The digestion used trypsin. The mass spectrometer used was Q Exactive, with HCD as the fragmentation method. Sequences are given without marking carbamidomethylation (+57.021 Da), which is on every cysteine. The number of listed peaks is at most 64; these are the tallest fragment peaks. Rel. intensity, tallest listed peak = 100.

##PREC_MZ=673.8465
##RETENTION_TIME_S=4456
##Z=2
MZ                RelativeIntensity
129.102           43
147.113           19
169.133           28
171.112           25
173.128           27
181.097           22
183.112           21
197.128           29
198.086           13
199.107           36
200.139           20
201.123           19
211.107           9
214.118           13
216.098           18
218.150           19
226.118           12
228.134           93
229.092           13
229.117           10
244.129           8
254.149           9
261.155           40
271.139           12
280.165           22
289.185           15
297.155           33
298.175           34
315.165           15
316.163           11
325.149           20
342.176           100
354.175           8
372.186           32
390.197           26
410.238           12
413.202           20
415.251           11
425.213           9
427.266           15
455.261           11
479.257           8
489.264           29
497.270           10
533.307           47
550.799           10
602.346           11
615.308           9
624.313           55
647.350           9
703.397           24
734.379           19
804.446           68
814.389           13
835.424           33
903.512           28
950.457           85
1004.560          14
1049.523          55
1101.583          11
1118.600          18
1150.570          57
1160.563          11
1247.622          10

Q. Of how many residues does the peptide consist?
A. Its length is 13 residues.

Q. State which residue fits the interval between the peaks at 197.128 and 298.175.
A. A gap of 101.047 fits threonine (T), residue mass 101.048.

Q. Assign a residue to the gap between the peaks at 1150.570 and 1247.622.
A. It works out to 97.052, which fits proline (P) (residue mass 97.053).

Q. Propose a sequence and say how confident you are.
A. VPTVDTSNPFAAK
ID confidence: 90%

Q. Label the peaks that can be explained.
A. 129.102 (y1-H2O) | 147.113 (y1) | 169.133 (a2) | 197.128 (b2) | 200.139 (y2-H2O) | 201.123 (y2-NH3) | 218.150 (y2) | 280.165 (b3-H2O) | 289.185 (y3) | 298.175 (b3) | 316.163 (int PFA) | 413.202 (int PTVD) | 533.307 (y5) | 615.308 (y12-H2O²⁺) | 624.313 (y12²⁺) | 647.350 (y6) | 734.379 (y7) | 814.389 (b8) | 835.424 (y8) | 950.457 (y9) | 1049.523 (y10) | 1150.570 (y11) | 1247.622 (y12)
Likely co-fragmented peptide: AGVNTVTTLVENK (2+, m/z 673.37): 228.134 (b3) | 261.155 (y2) | 342.176 (b4) | 390.197 (y3) | 489.264 (y4) | 602.346 (y5) | 703.397 (y6) | 804.446 (y7) | 903.512 (y8) | 1004.560 (y9) | 1118.600 (y10)